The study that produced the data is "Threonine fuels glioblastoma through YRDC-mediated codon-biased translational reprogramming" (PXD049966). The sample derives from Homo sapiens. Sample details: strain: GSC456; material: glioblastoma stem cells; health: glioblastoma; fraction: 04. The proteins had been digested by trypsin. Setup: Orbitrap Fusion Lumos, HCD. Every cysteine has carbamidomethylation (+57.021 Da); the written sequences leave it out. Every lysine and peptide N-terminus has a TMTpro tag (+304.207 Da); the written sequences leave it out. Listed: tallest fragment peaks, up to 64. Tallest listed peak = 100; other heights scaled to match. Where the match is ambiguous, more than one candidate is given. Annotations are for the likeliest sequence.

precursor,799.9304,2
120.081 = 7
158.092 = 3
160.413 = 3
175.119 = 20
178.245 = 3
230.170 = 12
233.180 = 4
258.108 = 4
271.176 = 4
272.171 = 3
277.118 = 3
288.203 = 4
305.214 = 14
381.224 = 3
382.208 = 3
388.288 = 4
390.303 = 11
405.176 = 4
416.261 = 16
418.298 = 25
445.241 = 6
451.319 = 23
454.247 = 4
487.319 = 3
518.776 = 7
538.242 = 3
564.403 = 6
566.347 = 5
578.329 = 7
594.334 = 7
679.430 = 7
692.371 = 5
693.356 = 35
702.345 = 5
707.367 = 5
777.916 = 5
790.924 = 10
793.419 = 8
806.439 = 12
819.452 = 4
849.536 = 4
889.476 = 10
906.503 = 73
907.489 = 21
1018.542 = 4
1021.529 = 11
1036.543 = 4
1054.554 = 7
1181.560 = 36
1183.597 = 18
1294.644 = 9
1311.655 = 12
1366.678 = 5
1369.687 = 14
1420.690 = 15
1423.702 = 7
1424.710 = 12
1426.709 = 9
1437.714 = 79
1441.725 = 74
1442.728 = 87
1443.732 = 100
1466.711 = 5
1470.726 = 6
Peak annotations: 175.119 -> y1 +R | 288.203 -> y2 +I | 416.261 -> y3 +Q | 692.371 -> y5 +FE | 793.419 -> y6 +T | 906.503 -> y7 +L | 1021.529 -> y8 +D | 1181.560 -> y9 +C | 418.298 -> b1 +L | 578.329 -> b2 +C | 693.356 -> b3 +D | 806.439 -> b4 +L | 907.489 -> b5 +T | 1054.554 -> b6 +F | 1183.597 -> b7 +E | 1311.655 -> b8 +Q | 158.092 -> y1-NH3 | 271.176 -> y2-NH3 | 445.241 -> y7-NH3^2 | 889.476 -> b5-H2O | 1036.543 -> b6-H2O | 390.303 -> a1 | 790.924 -> precursor-H2O^2 | 258.108 -> internal EQ | 277.118 -> internal FE | 405.176 -> internal FEQ | 120.081 -> immonium F | 305.214 -> tag ion
Shortlist: {"LCDLTFEQIR": 0.99}
PTMs: only the fixed ones
Mass error: +0.2 ppm
Share of listed intensity explained: 42%
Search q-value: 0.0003
Protein: Glycerophosphodiester phosphodiesterase 1 (GDE1, Q9NZC3)
Protein positions: 126-135
Species: Homo sapiens
Precursor neutral mass: 1597.846 Da
Order not fixed by the main ion series: none